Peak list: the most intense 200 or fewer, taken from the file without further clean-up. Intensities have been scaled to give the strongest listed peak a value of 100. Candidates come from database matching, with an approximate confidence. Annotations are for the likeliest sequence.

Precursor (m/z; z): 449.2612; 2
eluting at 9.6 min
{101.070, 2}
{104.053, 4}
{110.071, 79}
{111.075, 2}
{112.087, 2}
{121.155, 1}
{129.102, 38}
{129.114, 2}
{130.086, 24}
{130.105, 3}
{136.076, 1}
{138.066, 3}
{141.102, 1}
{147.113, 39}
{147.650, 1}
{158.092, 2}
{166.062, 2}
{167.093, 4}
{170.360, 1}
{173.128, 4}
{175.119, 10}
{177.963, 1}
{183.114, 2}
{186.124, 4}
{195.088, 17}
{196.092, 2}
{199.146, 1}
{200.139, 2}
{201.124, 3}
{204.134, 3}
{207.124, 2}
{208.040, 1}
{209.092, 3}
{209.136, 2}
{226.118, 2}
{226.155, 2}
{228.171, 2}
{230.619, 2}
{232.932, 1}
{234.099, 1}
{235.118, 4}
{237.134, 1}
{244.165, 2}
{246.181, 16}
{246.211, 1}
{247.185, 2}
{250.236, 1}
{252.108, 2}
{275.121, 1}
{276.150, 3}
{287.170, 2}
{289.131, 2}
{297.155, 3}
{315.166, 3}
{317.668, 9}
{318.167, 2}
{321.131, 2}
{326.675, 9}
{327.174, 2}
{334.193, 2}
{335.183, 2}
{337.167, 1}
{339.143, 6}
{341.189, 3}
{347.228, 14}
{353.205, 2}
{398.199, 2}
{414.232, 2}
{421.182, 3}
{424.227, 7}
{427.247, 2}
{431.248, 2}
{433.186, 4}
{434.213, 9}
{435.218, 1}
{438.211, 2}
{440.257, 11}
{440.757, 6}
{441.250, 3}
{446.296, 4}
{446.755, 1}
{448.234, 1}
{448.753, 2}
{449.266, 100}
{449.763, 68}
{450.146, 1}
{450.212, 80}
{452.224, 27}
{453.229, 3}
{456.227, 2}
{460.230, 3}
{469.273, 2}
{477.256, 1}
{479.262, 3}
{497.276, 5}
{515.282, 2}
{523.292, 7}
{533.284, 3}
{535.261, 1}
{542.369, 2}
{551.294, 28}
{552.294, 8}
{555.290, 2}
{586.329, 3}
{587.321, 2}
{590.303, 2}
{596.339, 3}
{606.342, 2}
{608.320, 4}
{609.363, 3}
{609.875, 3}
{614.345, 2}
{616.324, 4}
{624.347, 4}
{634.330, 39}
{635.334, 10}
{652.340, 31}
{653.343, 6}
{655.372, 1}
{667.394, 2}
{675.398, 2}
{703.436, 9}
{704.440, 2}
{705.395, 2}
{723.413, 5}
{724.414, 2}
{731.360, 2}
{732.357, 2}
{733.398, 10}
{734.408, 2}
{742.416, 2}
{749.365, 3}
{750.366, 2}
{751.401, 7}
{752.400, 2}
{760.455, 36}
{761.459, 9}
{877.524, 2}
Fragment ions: y(1) 147.113 | y(2) 246.181 | y(3) 347.228 | y(4) 446.296 | y(7) 703.436 | y(8) 760.455 | b(2) 195.088 | b(3) 252.108 | b(4) 339.143 | b(5) 452.224 | b(6) 551.294 | b(6)^2 276.150 | b(7) 652.340 | b(7)^2 326.675 | y(1)-H2O 129.102 | y(1)-NH3 130.086 | y(2)-H2O 228.171 | b(3)-H2O 234.099 | b(4)-H2O 321.131 | b(5)-H2O 434.213 | b(6)-H2O 533.284 | b(7)-H2O 634.330 | b(7)-H2O^2 317.668 | b(8)-H2O 733.398 | a(2) 167.093 | a(5) 424.227 | a(7) 624.347 | precursor-H2O^2 440.257 | int(SI-CO) 173.128 | int(SI-H2O) 183.114 | int(SI) 201.124 | int(GGSI) 315.166 | immonium H 110.071 | immonium H+i 111.075 | y(1)-H2O+i 130.105 | b(2)+i 196.092 | y(2)+i 247.185 | b(7)-H2O^2+i 318.167 | b(7)^2+i 327.174 | b(5)-H2O+i 435.218 | precursor-H2O^2+i 440.757 | b(5)+i 453.229 | b(6)+i 552.294 | b(7)-H2O+i 635.334 | b(7)+i 653.343 | y(7)+i 704.440 | y(8)+i 761.459
Candidate: HGGSIVTVK (confidence 99%)
Mods: none
Error: -0.1 ppm
Explained intensity: 55%
Backbone bonds with an ion: 8 of 8
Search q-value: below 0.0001
Source protein: Peptidase M16 domain protein (Amuc_0576, B2UPD6)
Protein positions: 982-990
Protein's organism: Akkermansia muciniphila
Measured neutral mass: 896.508 Da
Stretches of unproven order: none

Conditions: Organism: Akkermansia muciniphila ATCC BAA-835. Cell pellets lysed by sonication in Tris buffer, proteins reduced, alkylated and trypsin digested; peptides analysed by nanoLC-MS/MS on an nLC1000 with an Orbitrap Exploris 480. Conditions of this sample: strain: MucT (ATCC BAA-835); material: cells; medium: basal medium; treatment: vehicle control; time: 21 h. The peptides come from proteins digested with trypsin. Instrument used: Orbitrap Exploris 480. Fragmentation used: HCD.